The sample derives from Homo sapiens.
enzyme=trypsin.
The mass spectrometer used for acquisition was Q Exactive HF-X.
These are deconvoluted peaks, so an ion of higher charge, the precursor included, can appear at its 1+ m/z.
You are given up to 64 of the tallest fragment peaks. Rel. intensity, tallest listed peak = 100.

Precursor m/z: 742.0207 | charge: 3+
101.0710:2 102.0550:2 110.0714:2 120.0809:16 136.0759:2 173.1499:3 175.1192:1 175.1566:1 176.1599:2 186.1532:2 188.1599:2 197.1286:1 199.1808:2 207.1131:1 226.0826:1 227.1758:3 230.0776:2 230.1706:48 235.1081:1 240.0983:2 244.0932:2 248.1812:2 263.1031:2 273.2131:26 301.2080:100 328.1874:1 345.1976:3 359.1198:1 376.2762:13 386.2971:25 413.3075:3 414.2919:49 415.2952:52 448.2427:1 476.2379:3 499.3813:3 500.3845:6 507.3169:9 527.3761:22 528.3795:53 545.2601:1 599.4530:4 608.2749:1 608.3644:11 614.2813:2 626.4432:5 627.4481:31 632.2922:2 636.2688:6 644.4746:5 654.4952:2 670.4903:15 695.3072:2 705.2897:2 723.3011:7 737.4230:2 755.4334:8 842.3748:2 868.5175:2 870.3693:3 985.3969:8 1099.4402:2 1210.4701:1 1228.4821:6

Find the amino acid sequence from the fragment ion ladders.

From precursor m/z 742.0207 and charge 3+, the neutral mass comes to 2223.040 Da.

y fragments, read from the C-terminus, starting with one water and one proton (19.018):
y1 376.2762: +357.2584 = K(+229.16)
y2 507.3169: +131.0407 = M
y3 608.3644: +101.0475 = T
y4 755.4334: +147.0690 = F
y5 868.5175: +113.0841 = L/I
Remainder from the last y ion to MH+: 1355.53 = an unassigned stretch

b ladder (N-terminus first), start = proton (1.007):
b1 345.1976: +344.1903 = D with the terminal +229.16
b2 476.2379: +131.0403 = M
b3 636.2688: +160.0309 = C(+57.02)
b4 723.3011: +87.0323 = S
b5 870.3693: +147.0682 = F
b6 985.3969: +115.0276 = D
b7 1099.4402: +114.0433 = N
b8 1228.4821: +129.0419 = E

Joining the ladders at b 1228.4821 and y 868.5175: 128.06 = Q

Spectrum assigned to [+229.1629]-DMC[+57.0215]SFDNEQLFTMK[+229.1629] (calc. 2223.042 Da). Caveat: nothing in these steps tells L from I.

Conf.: almost certain
Peak annotations: y1 (376.2762) | y2 (507.3169) | y3 (608.3644) | y4 (755.4334) | y5 (868.5175) | b1 (345.1976) | b2 (476.2379) | b3 (636.2688) | b4 (723.3011) | b5 (870.3693) | b6 (985.3969) | b7 (1099.4402) | b8 (1228.4821) | y4-H2O (737.4230) | b4-H2O (705.2897) | b8-H2O (1210.4701) | a2 (448.2427) | a3 (608.2749) | a4 (695.3072) | a5 (842.3748) | imm Q (101.0710) | imm E (102.0550) | imm F (120.0809) | cleaved tag (230.1706)